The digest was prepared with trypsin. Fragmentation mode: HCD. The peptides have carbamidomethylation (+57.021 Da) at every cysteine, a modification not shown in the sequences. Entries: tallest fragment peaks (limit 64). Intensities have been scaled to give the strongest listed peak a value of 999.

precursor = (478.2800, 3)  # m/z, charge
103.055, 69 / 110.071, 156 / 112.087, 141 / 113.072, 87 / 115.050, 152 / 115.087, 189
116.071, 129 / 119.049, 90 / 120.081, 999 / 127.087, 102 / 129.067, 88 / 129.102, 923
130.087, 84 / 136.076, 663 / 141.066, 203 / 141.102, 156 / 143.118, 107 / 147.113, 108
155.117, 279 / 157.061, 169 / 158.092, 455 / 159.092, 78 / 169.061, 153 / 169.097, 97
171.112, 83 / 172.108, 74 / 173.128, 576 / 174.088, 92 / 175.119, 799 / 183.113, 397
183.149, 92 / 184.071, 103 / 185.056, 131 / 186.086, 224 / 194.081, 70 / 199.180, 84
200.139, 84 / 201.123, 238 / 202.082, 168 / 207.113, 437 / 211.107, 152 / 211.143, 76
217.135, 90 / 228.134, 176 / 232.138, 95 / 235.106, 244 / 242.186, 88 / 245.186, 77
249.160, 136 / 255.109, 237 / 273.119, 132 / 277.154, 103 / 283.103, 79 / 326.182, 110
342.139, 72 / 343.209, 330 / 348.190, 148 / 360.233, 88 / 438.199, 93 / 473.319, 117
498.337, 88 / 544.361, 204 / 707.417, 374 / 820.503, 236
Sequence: LNANSIIYALKGR
Reliability: low
Next best: LNANSILYALKGR, low
Precursor neutral mass: 1431.818 Da
Fragment matches under the best match: 175.119 (y1), 232.138 (y2), 360.233 (y3), 473.319 (y4), 544.361 (y5), 707.417 (y6), 820.503 (y7), 228.134 (b2), 158.092 (y1-NH3), 343.209 (y3-NH3), 172.108 (y3-NH3++), 211.107 (b2-NH3), 200.139 (a2), 255.109 (internal ANS-H2O), 273.119 (internal ANS), 348.190 (internal IYA), 112.087 (R-NH3 immonium), 136.076 (Y immonium)